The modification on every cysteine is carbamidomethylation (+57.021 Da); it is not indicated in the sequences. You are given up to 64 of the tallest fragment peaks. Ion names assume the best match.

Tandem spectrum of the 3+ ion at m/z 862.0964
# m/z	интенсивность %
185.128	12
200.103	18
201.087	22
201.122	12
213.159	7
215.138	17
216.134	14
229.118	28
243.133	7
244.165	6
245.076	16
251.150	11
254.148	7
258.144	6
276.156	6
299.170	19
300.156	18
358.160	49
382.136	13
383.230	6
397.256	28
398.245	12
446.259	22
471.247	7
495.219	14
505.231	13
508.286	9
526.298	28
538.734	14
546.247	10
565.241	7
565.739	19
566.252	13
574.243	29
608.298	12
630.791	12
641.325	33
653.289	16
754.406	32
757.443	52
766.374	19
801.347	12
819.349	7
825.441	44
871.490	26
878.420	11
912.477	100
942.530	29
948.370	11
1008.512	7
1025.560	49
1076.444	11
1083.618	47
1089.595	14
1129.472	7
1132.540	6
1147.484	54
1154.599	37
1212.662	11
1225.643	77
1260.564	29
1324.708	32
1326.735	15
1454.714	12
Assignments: y3 397.256 | y4 526.298 | y5 641.325 | y6 754.406 | y7 825.441 | y8 912.477 | y9 1025.560 | y10 1154.599 | y11 1225.643 | y12 1324.708 | b2 216.134 | b5 546.247 | b8 819.349 | b10 1076.444 | b10^2 538.734 | b11 1147.484 | b11^2 574.243 | b12 1260.564 | b12^2 630.791 | y4-H2O 508.286 | b8-H2O 801.347 | b11-H2O 1129.472 | b11-H2O^2 565.241 | b11-NH3^2 565.739 | int(AL) 185.128 | int(QA) 200.103 | int(AE) 201.087 | int(LS) 201.122 | int(LV) 213.159 | int(EL-CO) 215.138 | int(EL) 243.133 | int(DE) 245.076 | int(HL) 251.150 | int(VAE) 300.156 | int(DEH) 382.136 | int(LDEH) 495.219
Likeliest peptide: SKDTNDGTEQALVAELSALDEHLK (99%)
Monoisotopic mass: 2583.2664 Da | Error: +0.4 ppm | Explained intensity: 64% | Backbone bonds with an ion: 15 of 23 | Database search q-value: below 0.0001
Probably co-isolated: IDEIFSEAQVSDYFANPTLAVEK, 3+, precursor 862.76. Ions: b2 229.118 | y2 276.156 | b3 358.160 | y4 446.259 | b4 471.247 | y7 757.443 | y8 871.490 | y9 942.530 | y10 1089.595 | y13 1454.714

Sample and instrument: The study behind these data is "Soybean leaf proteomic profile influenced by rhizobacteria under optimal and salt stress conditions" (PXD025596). Taxonomy: Glycine max. Peptides were generated by digestion with trypsin. Spectra from Q Exactive HF.